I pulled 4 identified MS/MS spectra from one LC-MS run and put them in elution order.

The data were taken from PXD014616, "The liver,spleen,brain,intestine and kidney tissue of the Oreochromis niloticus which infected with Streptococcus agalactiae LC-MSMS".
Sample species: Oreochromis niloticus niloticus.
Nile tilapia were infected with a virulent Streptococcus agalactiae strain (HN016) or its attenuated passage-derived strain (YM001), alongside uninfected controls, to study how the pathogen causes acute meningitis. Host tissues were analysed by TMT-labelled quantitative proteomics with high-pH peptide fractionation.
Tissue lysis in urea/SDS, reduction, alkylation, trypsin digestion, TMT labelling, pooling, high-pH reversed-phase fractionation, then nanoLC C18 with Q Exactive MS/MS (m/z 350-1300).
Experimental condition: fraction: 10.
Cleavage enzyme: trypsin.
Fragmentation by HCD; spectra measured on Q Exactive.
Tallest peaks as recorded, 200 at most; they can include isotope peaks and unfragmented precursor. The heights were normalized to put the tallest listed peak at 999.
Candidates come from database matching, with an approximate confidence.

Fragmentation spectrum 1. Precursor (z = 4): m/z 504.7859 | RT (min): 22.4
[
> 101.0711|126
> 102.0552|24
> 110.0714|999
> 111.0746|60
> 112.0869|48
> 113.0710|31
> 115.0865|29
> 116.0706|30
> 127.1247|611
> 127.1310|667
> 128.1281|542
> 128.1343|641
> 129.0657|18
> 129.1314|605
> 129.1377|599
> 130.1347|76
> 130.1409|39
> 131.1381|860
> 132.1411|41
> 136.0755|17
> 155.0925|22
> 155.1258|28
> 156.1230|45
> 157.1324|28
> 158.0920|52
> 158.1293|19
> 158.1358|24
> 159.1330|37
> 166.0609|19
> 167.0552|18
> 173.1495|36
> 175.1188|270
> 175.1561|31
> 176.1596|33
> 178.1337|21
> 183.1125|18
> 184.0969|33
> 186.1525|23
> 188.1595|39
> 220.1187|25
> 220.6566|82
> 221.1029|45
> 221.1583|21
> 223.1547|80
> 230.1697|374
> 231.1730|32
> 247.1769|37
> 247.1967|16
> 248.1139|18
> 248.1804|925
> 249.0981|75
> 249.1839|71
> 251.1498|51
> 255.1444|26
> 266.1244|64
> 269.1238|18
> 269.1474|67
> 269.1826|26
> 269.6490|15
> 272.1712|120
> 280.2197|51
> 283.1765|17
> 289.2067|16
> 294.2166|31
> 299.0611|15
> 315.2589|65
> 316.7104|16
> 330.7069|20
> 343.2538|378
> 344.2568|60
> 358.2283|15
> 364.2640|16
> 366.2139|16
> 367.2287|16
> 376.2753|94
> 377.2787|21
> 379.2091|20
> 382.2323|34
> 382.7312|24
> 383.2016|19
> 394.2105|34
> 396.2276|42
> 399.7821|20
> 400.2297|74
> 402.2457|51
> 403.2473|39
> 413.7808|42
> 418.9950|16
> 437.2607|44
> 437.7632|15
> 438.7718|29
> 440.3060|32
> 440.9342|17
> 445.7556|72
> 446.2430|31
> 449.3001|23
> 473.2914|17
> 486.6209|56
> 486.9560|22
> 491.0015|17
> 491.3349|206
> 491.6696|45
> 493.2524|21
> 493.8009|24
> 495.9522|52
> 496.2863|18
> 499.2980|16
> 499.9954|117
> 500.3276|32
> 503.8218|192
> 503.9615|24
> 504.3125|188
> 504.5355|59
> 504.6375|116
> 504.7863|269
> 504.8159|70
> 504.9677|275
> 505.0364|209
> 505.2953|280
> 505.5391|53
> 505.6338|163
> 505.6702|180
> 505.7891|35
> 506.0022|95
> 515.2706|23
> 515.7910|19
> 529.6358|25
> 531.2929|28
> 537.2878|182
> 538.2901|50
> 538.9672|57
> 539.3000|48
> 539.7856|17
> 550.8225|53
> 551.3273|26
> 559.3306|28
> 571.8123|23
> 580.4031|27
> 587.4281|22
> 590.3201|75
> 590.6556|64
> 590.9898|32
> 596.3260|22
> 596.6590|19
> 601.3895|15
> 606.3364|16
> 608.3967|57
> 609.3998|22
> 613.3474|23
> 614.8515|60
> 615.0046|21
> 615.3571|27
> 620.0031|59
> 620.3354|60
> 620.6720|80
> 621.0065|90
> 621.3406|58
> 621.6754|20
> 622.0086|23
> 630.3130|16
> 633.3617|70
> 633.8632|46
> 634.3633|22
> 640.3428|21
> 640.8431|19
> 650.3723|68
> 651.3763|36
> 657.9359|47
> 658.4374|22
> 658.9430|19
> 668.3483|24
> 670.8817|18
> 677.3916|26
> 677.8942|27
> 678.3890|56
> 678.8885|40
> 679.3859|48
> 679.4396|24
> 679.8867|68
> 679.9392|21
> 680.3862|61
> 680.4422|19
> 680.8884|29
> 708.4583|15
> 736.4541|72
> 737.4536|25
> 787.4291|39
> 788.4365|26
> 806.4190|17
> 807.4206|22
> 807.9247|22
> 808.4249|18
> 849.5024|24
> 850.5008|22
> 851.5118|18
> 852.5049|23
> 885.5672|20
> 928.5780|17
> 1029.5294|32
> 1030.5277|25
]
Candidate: (+229.16)-LPPAQHINQHIHQPR with an M+1 precursor
ID confidence: 0.99
Bond coverage: 13 of 14
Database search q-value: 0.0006
Source protein: Death-associated protein (DAP, A0A669BV04)
Location: 89-103
Taxon: Oreochromis niloticus
Marked peaks: Imm-Q at 101.0711, Imm-H at 110.0714, Imm-H iso1 at 111.0746, Imm-R-NH3 at 112.0869, tag reporter at 127.1247, tag reporter at 127.1310, tag reporter at 128.1281, tag reporter at 128.1343, tag reporter at 129.1314, tag reporter at 129.1377, tag reporter at 130.1347, tag reporter at 130.1409, tag reporter at 131.1381, tag reporter iso1 at 132.1411, y1-NH3+ at 158.0920, y1+ at 175.1188, cleaved tag at 230.1697, cleaved tag iso1 at 231.1730, y2-NH3+ at 255.1444, y4++ at 269.1474, y4++ iso1 at 269.6490, y2+ at 272.1712, a1+ at 315.2589, b1+ at 343.2538, b1+ iso1 at 344.2568, internal QHI at 379.2091, y3-NH3+ at 383.2016, internal PPAQ at 394.2105, y3+ at 400.2297, b6++ at 437.2607, b6++ iso1 at 437.7632, b2+ at 440.3060, internal QHIN at 493.2524, b7++ at 493.8009, parent++++ at 504.5355, parent++++ iso1 at 504.7863, parent++++ iso2 at 505.0364, y8++ at 515.2706, y4+ at 537.2878, y4+ iso1 at 538.2901, b8++ at 550.8225, b8++ iso1 at 551.3273, y9++ at 571.8123, a4+ at 580.4031, b9-NH3++ at 606.3364, b4+ at 608.3967, b4+ iso1 at 609.3998, b9++ at 614.8515, b9++ iso1 at 615.3571, y10++ at 640.3428, y10++ iso1 at 640.8431, y5+ at 650.3723, y5+ iso1 at 651.3763, a5+ at 708.4583, b5+ at 736.4541, b5+ iso1 at 737.4536, y6+ at 787.4291, y6+ iso1 at 788.4365, y8+ at 1029.5294, y8+ iso1 at 1030.5277

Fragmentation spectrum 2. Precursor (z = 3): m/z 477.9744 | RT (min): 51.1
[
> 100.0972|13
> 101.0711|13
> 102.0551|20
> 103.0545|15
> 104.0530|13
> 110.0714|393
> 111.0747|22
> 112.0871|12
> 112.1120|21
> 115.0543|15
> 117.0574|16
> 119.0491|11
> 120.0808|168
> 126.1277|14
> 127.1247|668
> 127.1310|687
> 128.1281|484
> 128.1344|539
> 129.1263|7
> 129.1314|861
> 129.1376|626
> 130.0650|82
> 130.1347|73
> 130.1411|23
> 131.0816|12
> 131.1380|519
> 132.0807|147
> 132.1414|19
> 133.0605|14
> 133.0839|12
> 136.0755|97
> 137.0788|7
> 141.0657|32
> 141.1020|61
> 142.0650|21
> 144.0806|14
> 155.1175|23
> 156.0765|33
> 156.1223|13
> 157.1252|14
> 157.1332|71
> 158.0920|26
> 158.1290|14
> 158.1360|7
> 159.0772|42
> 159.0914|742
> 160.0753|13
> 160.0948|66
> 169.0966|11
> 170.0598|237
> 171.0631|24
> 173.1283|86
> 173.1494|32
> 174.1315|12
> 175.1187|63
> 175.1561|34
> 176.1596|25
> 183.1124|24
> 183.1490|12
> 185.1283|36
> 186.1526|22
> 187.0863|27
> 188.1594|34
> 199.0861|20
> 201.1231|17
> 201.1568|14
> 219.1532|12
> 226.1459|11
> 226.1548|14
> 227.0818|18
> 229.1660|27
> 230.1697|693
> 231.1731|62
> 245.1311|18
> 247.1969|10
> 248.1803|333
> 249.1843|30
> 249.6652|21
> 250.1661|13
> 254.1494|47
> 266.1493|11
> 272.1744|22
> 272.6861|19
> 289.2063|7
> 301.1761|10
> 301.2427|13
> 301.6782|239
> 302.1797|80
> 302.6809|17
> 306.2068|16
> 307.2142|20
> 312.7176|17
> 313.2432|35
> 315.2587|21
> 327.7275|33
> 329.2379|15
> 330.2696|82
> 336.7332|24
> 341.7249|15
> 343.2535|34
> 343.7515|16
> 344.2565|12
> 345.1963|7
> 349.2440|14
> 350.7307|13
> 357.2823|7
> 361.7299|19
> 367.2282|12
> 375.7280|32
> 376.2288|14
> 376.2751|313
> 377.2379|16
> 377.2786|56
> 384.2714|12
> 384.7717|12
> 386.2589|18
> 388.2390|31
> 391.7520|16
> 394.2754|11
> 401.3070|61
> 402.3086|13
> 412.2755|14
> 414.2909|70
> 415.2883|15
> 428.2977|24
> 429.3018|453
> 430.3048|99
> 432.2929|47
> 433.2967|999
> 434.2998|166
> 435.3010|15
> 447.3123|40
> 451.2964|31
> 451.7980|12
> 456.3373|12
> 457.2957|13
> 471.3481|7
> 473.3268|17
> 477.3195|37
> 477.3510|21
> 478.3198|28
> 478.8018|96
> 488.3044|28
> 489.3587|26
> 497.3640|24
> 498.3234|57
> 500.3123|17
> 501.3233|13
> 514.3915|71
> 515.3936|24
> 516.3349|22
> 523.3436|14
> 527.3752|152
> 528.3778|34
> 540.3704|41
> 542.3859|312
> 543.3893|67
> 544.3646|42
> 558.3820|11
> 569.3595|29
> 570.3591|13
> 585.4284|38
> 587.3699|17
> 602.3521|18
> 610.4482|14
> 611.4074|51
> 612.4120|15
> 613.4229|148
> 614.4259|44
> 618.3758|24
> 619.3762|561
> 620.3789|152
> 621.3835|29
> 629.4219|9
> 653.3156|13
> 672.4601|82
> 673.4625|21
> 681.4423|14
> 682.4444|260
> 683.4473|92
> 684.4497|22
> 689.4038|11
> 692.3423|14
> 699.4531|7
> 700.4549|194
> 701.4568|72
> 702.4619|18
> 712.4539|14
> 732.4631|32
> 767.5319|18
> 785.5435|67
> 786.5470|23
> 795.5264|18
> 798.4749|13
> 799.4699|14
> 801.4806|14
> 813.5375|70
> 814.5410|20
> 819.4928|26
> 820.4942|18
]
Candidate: K(+229.16)AIASLWGK(+229.16)
ID confidence: 0.95
Bond coverage: 7 of 8
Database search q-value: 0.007
Source protein: Hemoglobin subunit epsilon 1 (HBE1, A0A669B8U4)
Location: 70-78
Taxon: Oreochromis niloticus
Marked peaks: tag reporter at 126.1277, tag reporter at 127.1247, tag reporter at 127.1310, tag reporter at 128.1281, tag reporter at 128.1344, tag reporter at 129.1263, tag reporter at 129.1314, tag reporter at 129.1376, tag reporter at 130.1347, tag reporter at 130.1411, internal AS-CO at 131.0816, tag reporter at 131.1380, tag reporter iso1 at 132.1414, internal AS-H2O at 141.0657, internal AI-CO at 157.1332, internal AI-CO iso1 at 158.1360, internal AS at 159.0772, Imm-W at 159.0914, Imm-W iso1 at 160.0948, internal SL-CO at 173.1283, internal SL-CO iso1 at 174.1315, internal SL-H2O at 183.1124, internal AI at 185.1283, internal SL at 201.1231, cleaved tag at 230.1697, cleaved tag iso1 at 231.1731, y3-NH3++ at 301.6782, y3-NH3++ iso1 at 302.1797, y3-NH3++ iso2 at 302.6809, b4++ at 307.2142, a1+ at 330.2696, b5-H2O++ at 341.7249, b5++ at 350.7307, y1+ at 376.2751, y1+ iso1 at 377.2786, a2+ at 401.3070, a2+ iso1 at 402.3086, b2-NH3+ at 412.2755, y2-H2O+ at 415.2883, b2+ at 429.3018, b2+ iso1 at 430.3048, y2+ at 433.2967, y2+ iso1 at 434.2998, y2+ iso2 at 435.3010, b7++ at 500.3123, a3+ at 514.3915, a3+ iso1 at 515.3936, b3+ at 542.3859, b3+ iso1 at 543.3893, a4+ at 585.4284, y3-NH3+ at 602.3521, b4+ at 613.4229, b4+ iso1 at 614.4259, y3+ at 619.3762, y3+ iso1 at 620.3789, y3+ iso2 at 621.3835, a5+ at 672.4601, a5+ iso1 at 673.4625, b5-H2O+ at 682.4444, b5-H2O+ iso1 at 683.4473, b5-H2O+ iso2 at 684.4497, b5+ at 700.4549, b5+ iso1 at 701.4568, b5+ iso2 at 702.4619, y4+ at 732.4631, a6+ at 785.5435, a6+ iso1 at 786.5470, b6-H2O+ at 795.5264, y5-H2O+ at 801.4806, b6+ at 813.5375, b6+ iso1 at 814.5410, y5+ at 819.4928, y5+ iso1 at 820.4942

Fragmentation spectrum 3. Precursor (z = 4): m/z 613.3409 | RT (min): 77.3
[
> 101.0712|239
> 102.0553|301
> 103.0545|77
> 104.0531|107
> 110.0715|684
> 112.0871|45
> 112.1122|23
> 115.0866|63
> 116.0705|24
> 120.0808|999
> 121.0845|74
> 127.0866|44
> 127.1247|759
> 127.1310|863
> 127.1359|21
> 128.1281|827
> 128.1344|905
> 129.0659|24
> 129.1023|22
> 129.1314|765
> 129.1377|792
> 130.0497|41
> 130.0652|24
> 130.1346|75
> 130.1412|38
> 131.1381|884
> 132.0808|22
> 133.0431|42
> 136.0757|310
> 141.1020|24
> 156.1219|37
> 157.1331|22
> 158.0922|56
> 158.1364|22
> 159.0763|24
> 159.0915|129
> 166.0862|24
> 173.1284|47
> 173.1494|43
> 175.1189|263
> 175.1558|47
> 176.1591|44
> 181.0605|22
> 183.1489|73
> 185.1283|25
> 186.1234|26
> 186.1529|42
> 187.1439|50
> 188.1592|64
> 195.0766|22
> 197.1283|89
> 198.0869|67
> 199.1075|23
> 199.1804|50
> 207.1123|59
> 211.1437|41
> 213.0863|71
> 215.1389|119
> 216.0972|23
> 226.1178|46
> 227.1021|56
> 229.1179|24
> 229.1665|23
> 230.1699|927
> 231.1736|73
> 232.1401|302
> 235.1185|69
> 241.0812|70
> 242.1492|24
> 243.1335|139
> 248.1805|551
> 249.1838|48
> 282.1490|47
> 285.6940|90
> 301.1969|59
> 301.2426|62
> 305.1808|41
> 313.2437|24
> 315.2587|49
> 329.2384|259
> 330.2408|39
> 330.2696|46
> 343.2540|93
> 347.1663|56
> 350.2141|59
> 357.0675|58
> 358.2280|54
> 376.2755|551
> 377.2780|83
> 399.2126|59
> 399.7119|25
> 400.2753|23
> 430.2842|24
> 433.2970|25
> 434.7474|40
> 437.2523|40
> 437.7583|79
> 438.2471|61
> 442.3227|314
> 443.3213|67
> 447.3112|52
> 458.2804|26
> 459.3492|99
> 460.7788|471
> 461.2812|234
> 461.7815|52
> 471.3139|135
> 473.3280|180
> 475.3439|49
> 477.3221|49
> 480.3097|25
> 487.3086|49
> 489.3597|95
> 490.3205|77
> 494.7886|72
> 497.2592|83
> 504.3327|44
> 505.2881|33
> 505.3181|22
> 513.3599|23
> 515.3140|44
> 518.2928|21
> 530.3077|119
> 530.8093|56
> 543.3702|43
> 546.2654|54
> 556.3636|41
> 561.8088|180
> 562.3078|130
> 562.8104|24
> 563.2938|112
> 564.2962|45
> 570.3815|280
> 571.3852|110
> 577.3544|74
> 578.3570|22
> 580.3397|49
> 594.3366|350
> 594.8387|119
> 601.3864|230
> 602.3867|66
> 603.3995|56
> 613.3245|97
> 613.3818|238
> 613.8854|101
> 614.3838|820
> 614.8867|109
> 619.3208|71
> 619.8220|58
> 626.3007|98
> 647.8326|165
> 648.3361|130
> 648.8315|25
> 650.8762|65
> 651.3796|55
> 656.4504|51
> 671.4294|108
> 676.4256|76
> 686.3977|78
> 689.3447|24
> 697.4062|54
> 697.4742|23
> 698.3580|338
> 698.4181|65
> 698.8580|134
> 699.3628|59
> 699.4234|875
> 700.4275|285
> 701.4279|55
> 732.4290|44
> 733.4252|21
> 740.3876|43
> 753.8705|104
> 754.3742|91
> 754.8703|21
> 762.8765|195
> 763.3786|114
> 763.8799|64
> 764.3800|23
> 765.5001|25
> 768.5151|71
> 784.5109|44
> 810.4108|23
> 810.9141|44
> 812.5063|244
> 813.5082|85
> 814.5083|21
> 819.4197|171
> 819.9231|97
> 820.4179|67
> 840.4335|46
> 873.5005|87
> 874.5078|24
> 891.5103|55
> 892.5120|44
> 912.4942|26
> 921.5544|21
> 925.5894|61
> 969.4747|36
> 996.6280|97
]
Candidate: (+229.16)-VLQEILETGDSDK(+229.16)PSGFR with an M+1 precursor
ID confidence: 0.99
Bond coverage: 14 of 17
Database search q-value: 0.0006
Source protein: PDZ and LIM domain 1 (elfin) (PDLIM1, I3JVU1)
Location: 205-222
Taxon: Oreochromis niloticus
Marked peaks: Imm-Q at 101.0712, Imm-E at 102.0553, Imm-R-NH3 at 112.0871, Imm-F at 120.0808, Imm-F iso1 at 121.0845, tag reporter at 127.1247, tag reporter at 127.1310, tag reporter at 127.1359, tag reporter at 128.1281, tag reporter at 128.1344, tag reporter at 129.1314, tag reporter at 129.1377, tag reporter at 130.1346, tag reporter at 130.1412, tag reporter at 131.1381, y1-NH3+ at 158.0922, y1+ at 175.1189, cleaved tag at 230.1699, cleaved tag iso1 at 231.1736, y5++ at 282.1490, a1+ at 301.2426, b1+ at 329.2384, b1+ iso1 at 330.2408, b2+ at 442.3227, y6++ at 460.7788, y6++ iso1 at 461.2812, y6++ iso2 at 461.7815, y7++ at 518.2928, y5-NH3+ at 546.2654, y8++ at 561.8088, y8++ iso1 at 562.3078, y8++ iso2 at 562.8104, y5+ at 563.2938, y5+ iso1 at 564.2962, b3+ at 570.3815, b3+ iso1 at 571.3852, y9++ at 619.3208, y9++ iso1 at 619.8220, y10++ at 647.8326, y10++ iso1 at 648.3361, a4+ at 671.4294, y11-H2O++ at 689.3447, y11++ at 698.3580, y11++ iso1 at 698.8580, y11++ iso2 at 699.3628, b4+ at 699.4234, b4+ iso1 at 700.4275, b4+ iso2 at 701.4279, y12-H2O++ at 753.8705, y12-H2O++ iso1 at 754.3742, y12-H2O++ iso2 at 754.8703, y12++ at 762.8765, y12++ iso1 at 763.3786, y12++ iso2 at 763.8799, y12++ iso3 at 764.3800, a5+ at 784.5109, y13-H2O++ at 810.4108, y13-NH3++ at 810.9141, b5+ at 812.5063, b5+ iso1 at 813.5082, b5+ iso2 at 814.5083, y13++ at 819.4197, y13++ iso1 at 819.9231, y13++ iso2 at 820.4179, b6+ at 925.5894

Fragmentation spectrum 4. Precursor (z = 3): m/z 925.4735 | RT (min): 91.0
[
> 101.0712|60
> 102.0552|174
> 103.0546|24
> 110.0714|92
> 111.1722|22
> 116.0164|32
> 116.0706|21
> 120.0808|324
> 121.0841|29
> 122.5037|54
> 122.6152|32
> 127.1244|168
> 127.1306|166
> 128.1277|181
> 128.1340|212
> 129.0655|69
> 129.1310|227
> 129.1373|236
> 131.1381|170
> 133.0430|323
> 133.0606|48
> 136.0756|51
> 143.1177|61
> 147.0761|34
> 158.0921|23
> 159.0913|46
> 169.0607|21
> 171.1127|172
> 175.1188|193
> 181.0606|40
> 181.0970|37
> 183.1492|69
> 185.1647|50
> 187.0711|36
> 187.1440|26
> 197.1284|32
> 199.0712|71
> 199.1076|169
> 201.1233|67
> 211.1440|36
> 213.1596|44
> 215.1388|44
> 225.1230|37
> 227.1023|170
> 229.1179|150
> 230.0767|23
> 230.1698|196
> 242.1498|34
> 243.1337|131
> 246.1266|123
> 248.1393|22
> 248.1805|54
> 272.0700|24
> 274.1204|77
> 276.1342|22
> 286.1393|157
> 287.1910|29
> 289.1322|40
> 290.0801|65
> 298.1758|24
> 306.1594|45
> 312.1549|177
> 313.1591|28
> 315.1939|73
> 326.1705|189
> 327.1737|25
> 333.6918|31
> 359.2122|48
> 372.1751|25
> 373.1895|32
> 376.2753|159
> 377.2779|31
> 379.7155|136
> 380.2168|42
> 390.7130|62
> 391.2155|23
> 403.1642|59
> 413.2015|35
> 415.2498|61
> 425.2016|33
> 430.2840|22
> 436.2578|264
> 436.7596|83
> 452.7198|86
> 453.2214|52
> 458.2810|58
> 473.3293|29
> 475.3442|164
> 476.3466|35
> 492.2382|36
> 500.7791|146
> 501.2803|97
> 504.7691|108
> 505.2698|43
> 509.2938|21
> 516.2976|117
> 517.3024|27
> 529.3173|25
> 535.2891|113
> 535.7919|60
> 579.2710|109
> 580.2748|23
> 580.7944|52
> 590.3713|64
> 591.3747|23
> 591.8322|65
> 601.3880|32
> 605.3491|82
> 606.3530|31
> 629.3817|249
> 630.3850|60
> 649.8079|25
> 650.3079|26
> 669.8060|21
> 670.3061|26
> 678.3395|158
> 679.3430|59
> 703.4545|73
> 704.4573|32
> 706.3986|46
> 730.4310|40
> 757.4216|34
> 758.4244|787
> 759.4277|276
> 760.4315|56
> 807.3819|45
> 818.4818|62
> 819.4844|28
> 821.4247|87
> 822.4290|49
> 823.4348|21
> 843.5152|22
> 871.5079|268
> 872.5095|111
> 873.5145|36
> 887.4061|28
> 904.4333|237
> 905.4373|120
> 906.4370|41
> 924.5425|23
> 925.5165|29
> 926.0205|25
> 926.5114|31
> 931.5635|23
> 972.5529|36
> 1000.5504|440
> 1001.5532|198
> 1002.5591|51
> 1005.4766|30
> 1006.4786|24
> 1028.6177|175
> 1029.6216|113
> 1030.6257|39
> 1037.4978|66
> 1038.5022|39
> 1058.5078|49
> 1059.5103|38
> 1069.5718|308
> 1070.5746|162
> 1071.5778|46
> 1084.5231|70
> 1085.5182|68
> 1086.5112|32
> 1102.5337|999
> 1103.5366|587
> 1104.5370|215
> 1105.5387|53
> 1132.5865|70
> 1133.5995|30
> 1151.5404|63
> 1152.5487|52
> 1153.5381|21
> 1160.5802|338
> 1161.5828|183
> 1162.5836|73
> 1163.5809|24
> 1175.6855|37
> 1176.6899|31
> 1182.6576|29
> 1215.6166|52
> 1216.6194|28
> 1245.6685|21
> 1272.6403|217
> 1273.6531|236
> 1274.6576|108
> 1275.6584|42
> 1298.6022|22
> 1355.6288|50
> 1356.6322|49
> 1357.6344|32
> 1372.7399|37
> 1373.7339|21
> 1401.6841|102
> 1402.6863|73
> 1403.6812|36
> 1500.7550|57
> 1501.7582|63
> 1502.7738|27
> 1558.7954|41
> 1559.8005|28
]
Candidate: (+229.16)-GQTLELEC(+57.02)IVEGLPTPEVSWMR with an M+1 precursor
ID confidence: 0.99
Bond coverage: 21 of 21
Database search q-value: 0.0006
Source protein: Neural cell adhesion molecule L1 (l1cama, A0A669C455)
Location: 222-243
Taxon: Oreochromis niloticus
Marked peaks: Imm-Q at 101.0712, Imm-E at 102.0552, tag reporter at 127.1244, tag reporter at 127.1306, tag reporter at 128.1277, tag reporter at 128.1340, tag reporter at 129.1310, tag reporter at 129.1373, tag reporter at 131.1381, Imm-C(cam) at 133.0430, internal GL-CO at 143.1177, y1-NH3+ at 158.0921, Imm-W at 159.0913, internal EG-H2O at 169.0607, internal GL at 171.1127, y1+ at 175.1188, internal PT-H2O at 181.0970, internal LP-CO at 183.1492, internal IV-CO at 185.1647, internal EG at 187.0711, internal TL-CO at 187.1440, internal TL-H2O at 197.1284, internal PT at 199.1076, internal VE-CO at 201.1233, internal LP at 211.1440, internal IV at 213.1596, internal TL at 215.1388, internal LE-H2O at 225.1230, internal PE at 227.1023, internal VE at 229.1179, cleaved tag at 230.1698, internal LE at 243.1337, internal C(+57.02)I-CO at 246.1266, internal EC(+57.02)-H2O at 272.0700, internal C(+57.02)I at 274.1204, internal VEG at 286.1393, b1+ at 287.1910, y2-NH3+ at 289.1322, internal EC(+57.02) at 290.0801, y2+ at 306.1594, internal PEV at 326.1705, internal PEV iso1 at 327.1737, internal ELE at 372.1751, internal C(+57.02)IV at 373.1895, internal LEC(+57.02) at 403.1642, internal PEVS at 413.2015, b2+ at 415.2498, internal PTPE at 425.2016, y7++ at 452.7198, y7++ iso1 at 453.2214, y3+ at 492.2382, b3+ at 516.2976, b3+ iso1 at 517.3024, y4+ at 579.2710, y4+ iso1 at 580.2748, a4+ at 601.3880, b4+ at 629.3817, b4+ iso1 at 630.3850, y5+ at 678.3395, y5+ iso1 at 679.3430, a5+ at 730.4310, b5+ at 758.4244, b5+ iso1 at 759.4277, b5+ iso2 at 760.4315, y6+ at 807.3819, a6+ at 843.5152, b6+ at 871.5079, b6+ iso1 at 872.5095, b6+ iso2 at 873.5145, y7-NH3+ at 887.4061, y7+ at 904.4333, y7+ iso1 at 905.4373, y7+ iso2 at 906.4370, a7+ at 972.5529, b7+ at 1000.5504, b7+ iso1 at 1001.5532, b7+ iso2 at 1002.5591, y8+ at 1005.4766, y8+ iso1 at 1006.4786, y9-H2O+ at 1084.5231, y9-H2O+ iso1 at 1085.5182, y9+ at 1102.5337, y9+ iso1 at 1103.5366, y9+ iso2 at 1104.5370, y9+ iso3 at 1105.5387, a8+ at 1132.5865, a8+ iso1 at 1133.5995, b8+ at 1160.5802, b8+ iso1 at 1161.5828, b8+ iso2 at 1162.5836, b8+ iso3 at 1163.5809, y10+ at 1215.6166, y10+ iso1 at 1216.6194, y11+ at 1272.6403, y11+ iso1 at 1273.6531, y11+ iso2 at 1274.6576, y11+ iso3 at 1275.6584, b10+ at 1372.7399, b10+ iso1 at 1373.7339, y12+ at 1401.6841, y12+ iso1 at 1402.6863, y12+ iso2 at 1403.6812, y13+ at 1500.7550, y13+ iso1 at 1501.7582, y13+ iso2 at 1502.7738, b12+ at 1558.7954, b12+ iso1 at 1559.8005